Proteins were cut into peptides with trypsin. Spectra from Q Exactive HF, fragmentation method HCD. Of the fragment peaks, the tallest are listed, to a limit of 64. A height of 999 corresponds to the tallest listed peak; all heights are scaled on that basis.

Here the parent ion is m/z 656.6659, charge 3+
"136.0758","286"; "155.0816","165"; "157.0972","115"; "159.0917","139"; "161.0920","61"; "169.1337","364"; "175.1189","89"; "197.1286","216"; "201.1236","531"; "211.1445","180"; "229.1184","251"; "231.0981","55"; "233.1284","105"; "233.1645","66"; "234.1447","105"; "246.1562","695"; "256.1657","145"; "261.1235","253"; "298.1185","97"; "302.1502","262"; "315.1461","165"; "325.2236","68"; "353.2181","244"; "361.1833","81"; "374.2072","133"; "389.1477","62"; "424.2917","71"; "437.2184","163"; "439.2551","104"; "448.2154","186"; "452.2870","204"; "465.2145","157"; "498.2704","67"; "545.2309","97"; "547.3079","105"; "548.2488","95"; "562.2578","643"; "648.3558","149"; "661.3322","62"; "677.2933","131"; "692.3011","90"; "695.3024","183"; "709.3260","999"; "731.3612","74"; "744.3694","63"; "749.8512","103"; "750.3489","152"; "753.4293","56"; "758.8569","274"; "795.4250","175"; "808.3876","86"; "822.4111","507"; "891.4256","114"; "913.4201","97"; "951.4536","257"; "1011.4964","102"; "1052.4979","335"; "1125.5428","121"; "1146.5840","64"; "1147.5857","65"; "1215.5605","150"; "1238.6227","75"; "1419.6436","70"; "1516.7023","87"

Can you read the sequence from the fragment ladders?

The precursor at m/z 656.6659 with charge 3+ has a neutral mass of 1966.976 Da.

From the C-terminus, the y series, with water plus one proton (19.018) as its origin:
y1 175.1189: +156.1011 = R
y2 246.1562: +71.0373 = A
y3 361.1833: +115.0271 = D
y4 448.2154: +87.0321 = S
y5 562.2578: +114.0424 = N
y6 709.3260: +147.0682 = F
y7 822.4111: +113.0851 = L/I
y8 951.4536: +129.0425 = E
y9 1052.4979: +101.0443 = T
y10 1215.5605: +163.0626 = Y
y12 1419.6436: +204.0831 = a gap (could be F + G, in either order)
y13 1516.7023: +97.0587 = P
How far from the last y ion to MH+? 451.28 = a gap, not read here

b series from the N-terminal end, starting value H+ (1.007):
b? 157.0972: +156.0899 = a gap (could be R, or G + V, in either order)
b? 256.1657: +99.0685 = V
b? 353.2181: +97.0524 = P
b? 452.2870: +99.0689 = V
b? 753.4293: +301.1423 = a gap, not read here
b? 1146.5840: +393.1547 = a gap, not read here

Result: <gap 156.0899>VPVP<gap 204.0831>YTELFNSDAR, incomplete where a mass is shown. Each L may be isoleucine.

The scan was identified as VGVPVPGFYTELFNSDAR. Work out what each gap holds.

VG weighs 156.090, for the gap of 156.0899.
GF weighs 204.090, for the gap of 204.0831.
Peptide mass: 1966.979 Da (calculated).

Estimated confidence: 0.99
Annotated peaks: [(709.3260, "y6"), (246.1562, "y2"), (562.2578, "y5"), (822.4111, "y7"), (169.1337, "internal VP-CO"), (1052.4979, "y9"), (136.0758, "immonium Y"), (758.8569, "y13(2+)"), (302.1502, "internal PGF"), (951.4536, "y8"), (353.2181, "b4"), (197.1286, "internal VP"), (452.2870, "b5"), (448.2154, "y4"), (695.3024, "internal PGFYTE"), (155.0816, "internal PG"), (465.2145, "internal PGFY"), (750.3489, "y13-NH3(2+)"), (1215.5605, "y10"), (256.1657, "b3"), (157.0972, "b2"), (749.8512, "y13-H2O(2+)"), (545.2309, "y5-NH3"), (692.3011, "y6-NH3"), (175.1189, "y1"), (1516.7023, "y13"), (808.3876, "y14(2+)"), (361.1833, "y3"), (424.2917, "a5"), (1419.6436, "y12"), (325.2236, "a4"), (498.2704, "internal PVPGF"), (1147.5857, "b11+i"), (1146.5840, "b11"), (661.3322, "internal PVPGFY"), (753.4293, "b8"), (231.0981, "internal TE")]